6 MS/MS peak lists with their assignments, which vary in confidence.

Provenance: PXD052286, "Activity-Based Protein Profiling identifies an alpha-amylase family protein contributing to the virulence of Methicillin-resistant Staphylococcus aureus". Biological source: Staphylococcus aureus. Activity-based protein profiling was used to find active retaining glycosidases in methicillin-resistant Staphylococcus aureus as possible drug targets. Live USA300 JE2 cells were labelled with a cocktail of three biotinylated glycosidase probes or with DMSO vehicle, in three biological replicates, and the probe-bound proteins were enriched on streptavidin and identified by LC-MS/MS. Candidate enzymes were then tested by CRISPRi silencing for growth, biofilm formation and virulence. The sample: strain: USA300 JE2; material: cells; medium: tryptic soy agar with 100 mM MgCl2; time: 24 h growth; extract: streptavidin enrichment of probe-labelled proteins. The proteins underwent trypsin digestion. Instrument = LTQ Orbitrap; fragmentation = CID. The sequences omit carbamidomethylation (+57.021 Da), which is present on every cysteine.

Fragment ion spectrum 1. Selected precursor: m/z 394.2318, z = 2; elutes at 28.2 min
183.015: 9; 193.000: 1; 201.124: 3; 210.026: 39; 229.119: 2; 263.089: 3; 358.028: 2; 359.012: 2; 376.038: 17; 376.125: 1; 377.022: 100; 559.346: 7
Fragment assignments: none made
Peptide call: none found
Measured neutral mass: 786.449 Da

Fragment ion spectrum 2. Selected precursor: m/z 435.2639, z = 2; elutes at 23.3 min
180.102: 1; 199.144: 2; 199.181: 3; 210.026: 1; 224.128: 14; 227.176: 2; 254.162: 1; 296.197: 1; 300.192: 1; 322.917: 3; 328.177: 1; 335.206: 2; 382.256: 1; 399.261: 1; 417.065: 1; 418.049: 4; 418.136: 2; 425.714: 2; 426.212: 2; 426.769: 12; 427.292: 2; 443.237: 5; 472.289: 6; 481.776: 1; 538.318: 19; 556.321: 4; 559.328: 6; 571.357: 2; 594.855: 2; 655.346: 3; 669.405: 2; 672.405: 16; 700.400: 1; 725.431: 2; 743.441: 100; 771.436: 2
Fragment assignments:
ion	m/z
y5	571.36
Peptide call: AINSVPIR
Certainty: 40%
Runners-up: another sequence or form (prob. 60%)
Measured neutral mass: 868.513 Da

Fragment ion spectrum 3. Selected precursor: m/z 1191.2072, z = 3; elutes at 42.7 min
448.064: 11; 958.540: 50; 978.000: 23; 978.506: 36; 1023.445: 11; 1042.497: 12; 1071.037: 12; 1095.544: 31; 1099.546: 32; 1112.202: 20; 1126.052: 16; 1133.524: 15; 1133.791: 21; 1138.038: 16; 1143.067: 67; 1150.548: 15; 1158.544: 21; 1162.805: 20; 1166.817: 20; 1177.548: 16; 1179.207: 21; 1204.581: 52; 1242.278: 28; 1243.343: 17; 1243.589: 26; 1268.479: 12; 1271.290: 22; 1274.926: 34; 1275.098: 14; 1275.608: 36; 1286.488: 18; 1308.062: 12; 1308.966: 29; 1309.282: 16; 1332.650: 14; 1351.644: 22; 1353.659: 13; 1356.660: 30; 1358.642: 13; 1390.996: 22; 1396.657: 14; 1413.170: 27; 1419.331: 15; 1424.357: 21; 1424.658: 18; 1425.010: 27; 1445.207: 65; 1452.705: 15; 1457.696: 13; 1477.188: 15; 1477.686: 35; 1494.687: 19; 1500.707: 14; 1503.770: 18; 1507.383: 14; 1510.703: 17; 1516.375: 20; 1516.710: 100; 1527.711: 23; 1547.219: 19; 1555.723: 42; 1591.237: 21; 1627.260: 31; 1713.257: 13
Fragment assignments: none made
Peptide call: unknown
Measured neutral mass: 3570.600 Da

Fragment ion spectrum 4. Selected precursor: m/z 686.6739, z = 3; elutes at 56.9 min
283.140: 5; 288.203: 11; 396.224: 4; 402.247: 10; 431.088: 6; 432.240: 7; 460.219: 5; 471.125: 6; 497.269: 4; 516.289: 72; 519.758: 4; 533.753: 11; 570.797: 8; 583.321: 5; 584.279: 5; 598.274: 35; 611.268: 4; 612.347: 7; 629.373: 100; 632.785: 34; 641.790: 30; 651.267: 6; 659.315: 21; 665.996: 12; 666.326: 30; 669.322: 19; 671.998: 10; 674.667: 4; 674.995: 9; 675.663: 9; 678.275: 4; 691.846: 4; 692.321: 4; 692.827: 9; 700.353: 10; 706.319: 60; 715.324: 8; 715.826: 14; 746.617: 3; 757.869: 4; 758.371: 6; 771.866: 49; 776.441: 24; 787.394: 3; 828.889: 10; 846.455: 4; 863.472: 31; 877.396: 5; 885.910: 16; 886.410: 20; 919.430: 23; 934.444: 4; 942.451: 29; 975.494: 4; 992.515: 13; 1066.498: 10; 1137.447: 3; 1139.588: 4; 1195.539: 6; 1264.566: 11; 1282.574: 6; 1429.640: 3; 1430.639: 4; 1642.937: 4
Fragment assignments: none made
Peptide call: unidentified
Measured neutral mass: 2057.000 Da

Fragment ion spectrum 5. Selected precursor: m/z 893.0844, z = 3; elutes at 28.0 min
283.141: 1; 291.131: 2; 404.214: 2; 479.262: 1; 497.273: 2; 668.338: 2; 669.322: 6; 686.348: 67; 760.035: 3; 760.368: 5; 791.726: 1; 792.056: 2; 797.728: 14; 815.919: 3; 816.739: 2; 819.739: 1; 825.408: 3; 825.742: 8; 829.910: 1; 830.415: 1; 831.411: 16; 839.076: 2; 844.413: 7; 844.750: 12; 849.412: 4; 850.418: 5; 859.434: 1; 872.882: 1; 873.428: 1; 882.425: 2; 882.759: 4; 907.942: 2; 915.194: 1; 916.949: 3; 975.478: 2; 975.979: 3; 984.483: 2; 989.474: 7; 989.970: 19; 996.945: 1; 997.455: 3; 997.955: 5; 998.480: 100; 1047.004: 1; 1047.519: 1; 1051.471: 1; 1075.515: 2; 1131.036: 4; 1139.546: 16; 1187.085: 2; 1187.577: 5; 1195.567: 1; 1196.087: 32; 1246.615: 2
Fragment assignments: none made
Peptide call: no confident match
Measured neutral mass: 2676.231 Da

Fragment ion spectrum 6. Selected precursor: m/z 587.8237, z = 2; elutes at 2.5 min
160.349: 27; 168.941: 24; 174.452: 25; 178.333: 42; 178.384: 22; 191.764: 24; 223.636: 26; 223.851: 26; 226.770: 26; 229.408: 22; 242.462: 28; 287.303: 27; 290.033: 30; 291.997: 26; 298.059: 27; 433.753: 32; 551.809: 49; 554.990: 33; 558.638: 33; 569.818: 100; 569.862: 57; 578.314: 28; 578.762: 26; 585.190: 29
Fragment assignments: none made
Peptide call: unidentified
Measured neutral mass: 1173.633 Da